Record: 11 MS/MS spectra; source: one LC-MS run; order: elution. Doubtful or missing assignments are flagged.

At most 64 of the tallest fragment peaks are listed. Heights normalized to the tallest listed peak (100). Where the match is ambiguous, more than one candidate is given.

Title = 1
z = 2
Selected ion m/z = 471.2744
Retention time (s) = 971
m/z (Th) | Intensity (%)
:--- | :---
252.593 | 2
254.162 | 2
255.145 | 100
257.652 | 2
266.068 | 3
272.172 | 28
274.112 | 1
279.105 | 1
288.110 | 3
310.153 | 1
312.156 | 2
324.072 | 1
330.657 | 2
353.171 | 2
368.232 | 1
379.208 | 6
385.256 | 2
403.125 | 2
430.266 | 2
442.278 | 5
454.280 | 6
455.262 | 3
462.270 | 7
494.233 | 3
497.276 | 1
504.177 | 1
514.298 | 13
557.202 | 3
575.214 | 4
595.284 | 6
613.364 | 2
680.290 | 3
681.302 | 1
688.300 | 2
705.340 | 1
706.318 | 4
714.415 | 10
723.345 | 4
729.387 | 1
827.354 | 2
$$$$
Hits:
- QVTVPLER 0.90
Mass error: +0.1 ppm
Ion assignments: y_4^2 = 257.652, b_3-NH3 = 312.156, precursor-H2O^2 = 462.270, y_4-NH3 = 497.276, y_4 = 514.298, y_5 = 613.364, y_6 = 714.415

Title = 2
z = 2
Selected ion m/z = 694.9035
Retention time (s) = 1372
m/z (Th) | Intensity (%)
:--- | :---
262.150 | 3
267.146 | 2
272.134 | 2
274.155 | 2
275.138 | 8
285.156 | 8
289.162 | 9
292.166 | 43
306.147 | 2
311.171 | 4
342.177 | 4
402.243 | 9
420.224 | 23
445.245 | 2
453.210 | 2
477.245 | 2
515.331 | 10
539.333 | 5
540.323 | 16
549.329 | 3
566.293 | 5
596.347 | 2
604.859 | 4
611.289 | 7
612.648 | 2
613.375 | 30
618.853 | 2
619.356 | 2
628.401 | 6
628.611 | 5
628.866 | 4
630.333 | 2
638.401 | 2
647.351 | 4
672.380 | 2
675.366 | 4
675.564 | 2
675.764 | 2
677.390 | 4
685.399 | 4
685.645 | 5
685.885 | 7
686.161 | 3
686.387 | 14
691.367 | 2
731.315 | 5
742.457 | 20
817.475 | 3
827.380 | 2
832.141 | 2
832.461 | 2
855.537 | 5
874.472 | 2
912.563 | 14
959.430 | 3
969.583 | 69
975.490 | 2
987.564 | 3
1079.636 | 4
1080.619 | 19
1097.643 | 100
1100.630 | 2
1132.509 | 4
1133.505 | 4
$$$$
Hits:
- YKQGGINLLINR 0.99
Mass error: -0.8 ppm
Ion assignments: y_2-NH3 = 272.134, b_2-H2O = 274.155, b_2-NH3 = 275.138, internal-GIN = 285.156, y_2 = 289.162, b_2 = 292.166, internal-GGIN = 342.177, y_3 = 402.243, b_3 = 420.224, b_4 = 477.245, y_4 = 515.331, y_10^2 = 549.329, y_11-NH3^2 = 604.859, y_11^2 = 613.375, a_6 = 619.356, b_6 = 647.351, precursor-NH3^2 = 686.387, y_6 = 742.457, y_7 = 855.537, b_8 = 874.472, y_8 = 912.563, y_9 = 969.583, b_9 = 987.564, y_10-NH3 = 1080.619, y_10 = 1097.643

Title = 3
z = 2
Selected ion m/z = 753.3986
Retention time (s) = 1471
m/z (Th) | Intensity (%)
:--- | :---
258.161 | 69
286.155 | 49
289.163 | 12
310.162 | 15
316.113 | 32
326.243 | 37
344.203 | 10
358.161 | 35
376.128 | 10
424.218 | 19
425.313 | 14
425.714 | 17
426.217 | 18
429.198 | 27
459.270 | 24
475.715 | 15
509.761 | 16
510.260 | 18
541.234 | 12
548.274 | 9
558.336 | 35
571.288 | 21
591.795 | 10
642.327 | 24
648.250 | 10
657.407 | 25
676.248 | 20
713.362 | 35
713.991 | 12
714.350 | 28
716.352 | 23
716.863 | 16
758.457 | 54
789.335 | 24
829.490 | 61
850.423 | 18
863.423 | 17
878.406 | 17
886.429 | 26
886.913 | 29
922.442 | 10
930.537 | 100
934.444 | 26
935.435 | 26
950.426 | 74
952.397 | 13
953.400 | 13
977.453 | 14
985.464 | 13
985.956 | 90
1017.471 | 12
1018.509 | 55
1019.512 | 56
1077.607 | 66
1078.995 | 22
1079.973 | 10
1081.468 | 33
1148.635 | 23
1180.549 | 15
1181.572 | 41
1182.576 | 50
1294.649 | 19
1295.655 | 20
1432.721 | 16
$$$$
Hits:
- LDEAFTATVVAVNR 0.99
Mass error: -3.9 ppm
Ion assignments: y_2 = 289.163, internal-DEA = 316.113, b_3 = 358.161, b_4 = 429.198, y_4 = 459.270, y_5 = 558.336, y_6 = 657.407, y_7 = 758.457, y_8 = 829.490, y_9 = 930.537, y_10 = 1077.607, y_11 = 1148.635
Probable second peptide in the scan: VWTNC[Carbamidomethyl]YHIYPAHAAFGGYK (3+), giving b_2 = 286.155, y_4 = 424.218, y_5 = 571.288, y_6 = 642.327, y_7 = 713.362, y_8 = 850.423, y_10 = 1018.509, y_11 = 1181.572

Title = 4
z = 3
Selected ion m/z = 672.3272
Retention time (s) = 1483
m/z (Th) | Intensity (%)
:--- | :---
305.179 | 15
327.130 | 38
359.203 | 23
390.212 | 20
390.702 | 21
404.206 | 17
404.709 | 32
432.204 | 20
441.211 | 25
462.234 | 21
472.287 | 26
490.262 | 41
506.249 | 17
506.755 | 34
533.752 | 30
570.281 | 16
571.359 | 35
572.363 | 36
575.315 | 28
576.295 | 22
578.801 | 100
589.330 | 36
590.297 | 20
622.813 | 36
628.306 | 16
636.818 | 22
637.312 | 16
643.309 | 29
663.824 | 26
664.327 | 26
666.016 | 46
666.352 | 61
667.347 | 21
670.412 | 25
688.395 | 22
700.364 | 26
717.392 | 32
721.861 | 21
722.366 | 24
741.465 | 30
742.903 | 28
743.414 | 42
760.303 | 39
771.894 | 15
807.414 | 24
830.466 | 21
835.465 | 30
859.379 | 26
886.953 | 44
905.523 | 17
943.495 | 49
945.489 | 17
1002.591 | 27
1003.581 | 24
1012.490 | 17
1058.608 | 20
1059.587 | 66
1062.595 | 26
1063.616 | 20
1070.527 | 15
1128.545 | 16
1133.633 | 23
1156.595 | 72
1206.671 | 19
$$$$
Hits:
- AVC[Carbamidomethyl]DAGWVPNDLQVGQTGK 0.90
Mass error: +1.0 ppm
Ion assignments: y_3 = 305.179, internal-PND = 327.130, y_7^2 = 359.203, y_5 = 490.262, y_11-NH3^2 = 570.281, y_11^2 = 578.801, y_6 = 589.330, y_7-NH3 = 700.364, y_7 = 717.392, b_7 = 760.303, y_8 = 830.466, b_8 = 859.379, y_9 = 945.489, y_11 = 1156.595
Probable second peptide in the scan: KLNEQGHFGPYAVVLSPR (3+), giving y_4 = 472.287, y_5 = 571.359, y_7 = 741.465, b_7 = 807.414

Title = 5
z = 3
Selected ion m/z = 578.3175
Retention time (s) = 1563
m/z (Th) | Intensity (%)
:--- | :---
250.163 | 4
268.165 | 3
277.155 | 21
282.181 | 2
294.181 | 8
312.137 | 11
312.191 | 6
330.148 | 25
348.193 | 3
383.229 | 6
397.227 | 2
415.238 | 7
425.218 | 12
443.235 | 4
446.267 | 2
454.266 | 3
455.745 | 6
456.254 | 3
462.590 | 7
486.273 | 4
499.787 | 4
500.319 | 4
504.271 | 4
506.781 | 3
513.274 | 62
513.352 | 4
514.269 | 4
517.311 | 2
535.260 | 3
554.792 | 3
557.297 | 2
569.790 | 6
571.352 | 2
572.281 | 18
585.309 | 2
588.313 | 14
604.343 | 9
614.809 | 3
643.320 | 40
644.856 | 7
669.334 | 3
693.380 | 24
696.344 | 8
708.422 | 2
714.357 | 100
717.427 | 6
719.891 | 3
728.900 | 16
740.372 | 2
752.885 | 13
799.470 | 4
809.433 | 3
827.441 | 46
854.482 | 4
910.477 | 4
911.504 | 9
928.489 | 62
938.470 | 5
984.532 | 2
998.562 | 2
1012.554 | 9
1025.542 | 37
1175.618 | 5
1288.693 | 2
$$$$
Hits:
- YLAPLYTGHLSAASLR 0.99
Mass error: -0.1 ppm
From protein: Acetyltransferase, GNAT family (MXAN_5851, Q1D035)
Ion assignments: b_2 = 277.155, internal-LAP = 282.181, b_3 = 348.193, y_4 = 446.267, y_9^2 = 456.254, y_13^3 = 462.590, y_14^3 = 486.273, y_10^2 = 506.781, y_5 = 517.311, y_11^2 = 588.313, y_6 = 604.343, y_12^2 = 644.856, internal-PLYTGH = 669.334, y_13^2 = 693.380, y_7 = 717.427, y_14-H2O^2 = 719.891, y_14^2 = 728.900, y_8 = 854.482, y_9 = 911.504, y_10 = 1012.554, y_11 = 1175.618, y_12 = 1288.693
Probable second peptide in the scan: MPTIAAFSYR (2+), giving b_3 = 330.148, y_3 = 425.218, b_4 = 443.235, b_5 = 514.269, y_4 = 572.281, b_6 = 585.309, y_5 = 643.320, y_6 = 714.357, y_7 = 827.441, y_8 = 928.489, y_9 = 1025.542

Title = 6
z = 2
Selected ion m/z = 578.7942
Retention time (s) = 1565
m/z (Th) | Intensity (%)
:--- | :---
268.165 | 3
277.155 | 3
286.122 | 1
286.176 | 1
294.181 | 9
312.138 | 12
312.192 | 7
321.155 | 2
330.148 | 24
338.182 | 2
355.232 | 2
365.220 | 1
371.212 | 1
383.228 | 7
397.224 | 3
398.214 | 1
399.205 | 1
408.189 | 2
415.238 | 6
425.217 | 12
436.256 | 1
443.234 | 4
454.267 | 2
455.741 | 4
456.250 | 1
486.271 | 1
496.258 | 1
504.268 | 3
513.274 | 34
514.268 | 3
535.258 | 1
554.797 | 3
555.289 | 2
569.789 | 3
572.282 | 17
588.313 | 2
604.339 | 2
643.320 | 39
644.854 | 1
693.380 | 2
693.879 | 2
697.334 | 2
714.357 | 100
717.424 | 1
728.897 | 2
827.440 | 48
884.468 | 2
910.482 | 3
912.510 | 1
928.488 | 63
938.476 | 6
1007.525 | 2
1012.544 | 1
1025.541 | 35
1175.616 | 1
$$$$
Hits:
- MPTIAAFSYR 0.99
Mass error: -0.7 ppm
Ion assignments: internal-TIA-H2O = 268.165, internal-TIA = 286.176, internal-PTI-H2O = 294.181, b_3-H2O = 312.138, internal-PTI = 312.192, y_2-NH3 = 321.155, b_3 = 330.148, y_2 = 338.182, internal-PTIA = 383.228, y_3-NH3 = 408.189, a_4 = 415.238, y_3 = 425.217, b_4 = 443.234, internal-PTIAA = 454.267, y_8-H2O^2 = 455.741, a_5 = 486.271, b_5-H2O = 496.258, y_9-H2O^2 = 504.268, y_9^2 = 513.274, b_5 = 514.268, precursor-H2O^2 = 569.789, y_4 = 572.282, y_5 = 643.320, y_6-NH3 = 697.334, y_6 = 714.357, y_7 = 827.440, y_8-H2O = 910.482, y_8 = 928.488, y_9-H2O = 1007.525, y_9 = 1025.541

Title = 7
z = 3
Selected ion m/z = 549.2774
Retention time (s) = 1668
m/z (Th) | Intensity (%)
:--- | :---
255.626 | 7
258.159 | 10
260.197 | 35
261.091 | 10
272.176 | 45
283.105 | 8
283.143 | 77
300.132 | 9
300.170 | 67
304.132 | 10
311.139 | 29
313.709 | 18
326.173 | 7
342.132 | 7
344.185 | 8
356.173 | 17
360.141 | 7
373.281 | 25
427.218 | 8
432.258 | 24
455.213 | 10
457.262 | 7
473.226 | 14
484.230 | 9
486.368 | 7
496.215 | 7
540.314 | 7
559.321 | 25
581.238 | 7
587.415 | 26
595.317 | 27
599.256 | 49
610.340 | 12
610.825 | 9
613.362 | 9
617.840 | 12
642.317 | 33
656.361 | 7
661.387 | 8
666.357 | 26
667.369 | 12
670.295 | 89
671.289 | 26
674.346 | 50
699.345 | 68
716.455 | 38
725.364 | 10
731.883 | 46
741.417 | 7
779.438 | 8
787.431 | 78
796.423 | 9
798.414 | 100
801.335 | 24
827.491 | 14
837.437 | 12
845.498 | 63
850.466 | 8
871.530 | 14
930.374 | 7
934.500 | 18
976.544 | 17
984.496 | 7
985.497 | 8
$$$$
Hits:
- AHFQDAMEETLILK 0.99
Mass error: -4.7 ppm
From protein: WD domain G-beta repeat protein (MXAN_1658, Q1DBR3)
Ion assignments: y_2 = 260.197, b_5^2 = 300.132, internal-EET-H2O = 342.132, b_3 = 356.173, internal-EET = 360.141, y_3 = 373.281, internal-EETL = 473.226, b_4 = 484.230, y_4 = 486.368, y_5 = 587.415, b_5 = 599.256, b_6 = 670.295, y_6 = 716.455, b_7 = 801.335, y_7-H2O = 827.491, y_7 = 845.498, b_8 = 930.374, y_8 = 976.544

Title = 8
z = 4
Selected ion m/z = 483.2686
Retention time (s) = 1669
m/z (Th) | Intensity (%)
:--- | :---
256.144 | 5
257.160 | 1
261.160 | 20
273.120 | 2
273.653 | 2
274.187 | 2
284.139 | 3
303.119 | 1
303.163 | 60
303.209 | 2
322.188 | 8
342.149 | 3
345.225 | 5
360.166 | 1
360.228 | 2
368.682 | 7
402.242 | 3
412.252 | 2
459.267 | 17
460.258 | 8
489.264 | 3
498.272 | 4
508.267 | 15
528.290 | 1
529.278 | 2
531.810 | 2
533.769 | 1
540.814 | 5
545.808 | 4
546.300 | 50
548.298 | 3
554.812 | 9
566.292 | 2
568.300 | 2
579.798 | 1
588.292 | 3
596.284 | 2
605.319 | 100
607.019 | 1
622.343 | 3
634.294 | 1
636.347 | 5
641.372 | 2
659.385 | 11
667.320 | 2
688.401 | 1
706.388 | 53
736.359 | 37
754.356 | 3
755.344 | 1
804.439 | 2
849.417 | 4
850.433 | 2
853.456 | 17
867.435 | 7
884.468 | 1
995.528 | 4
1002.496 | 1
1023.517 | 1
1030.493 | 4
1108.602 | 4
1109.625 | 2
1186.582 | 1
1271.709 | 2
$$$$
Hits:
- LKPFVHDASLYLSGQVR 0.90
Mass error: -1.0 ppm
From protein: Adenylosuccinate synthetase (purA, Q1D936)
Ion assignments: y_2-NH3 = 257.160, internal-SGQ = 273.120, y_5^2 = 273.653, y_2 = 274.187, y_3 = 402.242, y_4 = 459.267, b_9-H2O^2 = 489.264, b_9^2 = 498.272, y_5-H2O = 528.290, y_5-NH3 = 529.278, b_10-H2O^2 = 545.808, y_5 = 546.300, b_10^2 = 554.812, internal-PFVHD = 596.284, b_11^2 = 636.347, y_6-H2O = 641.372, y_6 = 659.385, internal-PFVHDA = 667.320, y_7-H2O = 804.439, b_9 = 995.528, b_10 = 1108.602
Probable second peptide in the scan: IFVFDVAR (2+), giving b_2 = 261.160, y_3 = 345.225, b_3 = 360.228, y_6 = 706.388, y_7 = 853.456

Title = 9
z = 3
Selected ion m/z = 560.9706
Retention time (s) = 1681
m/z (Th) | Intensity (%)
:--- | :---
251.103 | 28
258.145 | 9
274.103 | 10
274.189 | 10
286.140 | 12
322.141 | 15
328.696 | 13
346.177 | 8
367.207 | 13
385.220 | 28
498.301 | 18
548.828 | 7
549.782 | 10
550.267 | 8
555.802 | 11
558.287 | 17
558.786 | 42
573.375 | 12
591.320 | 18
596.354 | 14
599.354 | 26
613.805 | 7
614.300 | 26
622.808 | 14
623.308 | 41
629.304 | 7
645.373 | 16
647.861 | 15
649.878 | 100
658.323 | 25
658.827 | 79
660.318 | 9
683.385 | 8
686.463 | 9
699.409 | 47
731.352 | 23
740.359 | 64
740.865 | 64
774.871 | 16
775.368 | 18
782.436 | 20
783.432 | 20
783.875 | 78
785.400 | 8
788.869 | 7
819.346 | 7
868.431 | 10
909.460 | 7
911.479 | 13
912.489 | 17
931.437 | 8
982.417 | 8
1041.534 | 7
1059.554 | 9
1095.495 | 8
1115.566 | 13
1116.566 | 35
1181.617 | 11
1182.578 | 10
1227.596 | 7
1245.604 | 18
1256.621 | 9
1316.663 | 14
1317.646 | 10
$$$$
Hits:
- LSDALADGDHILATIR 0.90
Mass error: +3.4 ppm
Ion assignments: y_10^2 = 555.802, y_5 = 573.375, y_11^2 = 591.320, y_12^2 = 647.861, y_13^2 = 683.385, y_6 = 686.463, y_11 = 1181.617
Probable second peptide in the scan: LSYAEGFEHFLHTK (3+), giving y_3 = 385.220, y_5 = 645.373, y_6 = 782.436, y_7 = 911.479, y_9 = 1115.566

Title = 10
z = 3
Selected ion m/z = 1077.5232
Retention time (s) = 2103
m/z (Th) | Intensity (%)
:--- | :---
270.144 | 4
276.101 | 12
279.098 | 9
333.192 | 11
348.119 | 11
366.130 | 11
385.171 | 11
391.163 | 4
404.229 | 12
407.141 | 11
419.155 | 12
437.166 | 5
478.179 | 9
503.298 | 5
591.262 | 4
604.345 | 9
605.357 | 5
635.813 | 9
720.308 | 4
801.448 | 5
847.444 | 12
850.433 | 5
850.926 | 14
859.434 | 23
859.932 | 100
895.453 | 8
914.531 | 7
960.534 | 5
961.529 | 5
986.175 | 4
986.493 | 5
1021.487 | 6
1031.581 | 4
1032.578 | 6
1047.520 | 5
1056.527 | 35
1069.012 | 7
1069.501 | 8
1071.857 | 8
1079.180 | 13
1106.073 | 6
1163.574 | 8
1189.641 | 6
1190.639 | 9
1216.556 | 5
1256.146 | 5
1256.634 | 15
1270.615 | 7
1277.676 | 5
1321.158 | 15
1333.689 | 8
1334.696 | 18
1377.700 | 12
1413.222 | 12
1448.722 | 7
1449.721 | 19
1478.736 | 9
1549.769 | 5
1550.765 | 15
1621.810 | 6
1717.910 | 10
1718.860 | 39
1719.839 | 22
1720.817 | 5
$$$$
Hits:
- M[Oxidation]QMALESVDHTAASIEEEAEKIQANELVK 0.75
- MQM[Oxidation]ALESVDHTAASIEEEAEKIQANELVK 0.15
Ion assignments under the best match: b_2 = 276.101, b_3 = 407.141, b_4 = 478.179, b_5 = 591.262, b_6 = 720.308, y_7 = 801.448, y_8 = 914.531, precursor-NH3^3 = 1071.857
Probable second peptide in the scan: YDSAPATDGSGTALGWTVAWK (2+), giving b_2 = 279.098, y_2 = 333.192, b_3 = 366.130, y_3 = 404.229, b_4 = 437.166, y_4 = 503.298, y_5 = 604.345, y_7 = 847.444, y_8 = 960.534, y_11 = 1189.641, y_13 = 1333.689, y_14 = 1448.722, y_15 = 1549.769

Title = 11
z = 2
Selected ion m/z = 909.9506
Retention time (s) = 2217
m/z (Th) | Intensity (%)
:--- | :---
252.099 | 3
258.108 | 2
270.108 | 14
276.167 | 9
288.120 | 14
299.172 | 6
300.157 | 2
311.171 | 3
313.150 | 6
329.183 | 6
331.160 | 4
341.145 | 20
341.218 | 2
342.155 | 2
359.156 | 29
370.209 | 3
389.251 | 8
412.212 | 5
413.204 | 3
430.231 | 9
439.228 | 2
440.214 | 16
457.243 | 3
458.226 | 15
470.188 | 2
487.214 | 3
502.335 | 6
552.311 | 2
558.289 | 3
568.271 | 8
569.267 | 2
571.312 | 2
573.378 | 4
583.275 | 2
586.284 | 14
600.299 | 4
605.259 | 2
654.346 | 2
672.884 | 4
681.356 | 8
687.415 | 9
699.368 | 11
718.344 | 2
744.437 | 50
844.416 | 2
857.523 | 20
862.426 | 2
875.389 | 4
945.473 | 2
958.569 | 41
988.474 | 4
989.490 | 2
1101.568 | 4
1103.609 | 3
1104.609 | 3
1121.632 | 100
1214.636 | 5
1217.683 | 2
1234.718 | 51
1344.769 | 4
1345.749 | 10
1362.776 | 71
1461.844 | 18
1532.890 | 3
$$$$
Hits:
- DFDQVLLLTYEGYSR 0.90
Mass error: +1.7 ppm
Ion assignments: b_5 = 605.259, b_6 = 718.344, y_7 = 875.389, y_8 = 988.474, y_9 = 1101.568, y_10 = 1214.636
Probable second peptide in the scan: ESAAVQIYTLGNALLTR (2+), giving y_2 = 276.167, b_3 = 288.120, b_4 = 359.156, y_3 = 389.251, b_5 = 458.226, y_4 = 502.335, b_6 = 586.284, y_6 = 687.415, b_7 = 699.368, y_7 = 744.437, y_8 = 857.523, y_9 = 958.569, y_10 = 1121.632, y_11 = 1234.718, y_12 = 1362.776, y_13 = 1461.844, y_14 = 1532.890

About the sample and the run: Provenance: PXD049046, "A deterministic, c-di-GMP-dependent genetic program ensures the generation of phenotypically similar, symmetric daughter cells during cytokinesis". Sample from Myxococcus xanthus. The sample: material: cells; treatment: biotin 100 µM and cephalexin 35 µg/ml; time: 4 h; medium: 1% CTT liquid medium; extract: streptavidin enrichment of biotinylated proteins, on-bead tryptic digest. The digesting enzyme was trypsin. The measurements used Orbitrap Exploris 480 as the mass spectrometer and HCD for fragmentation.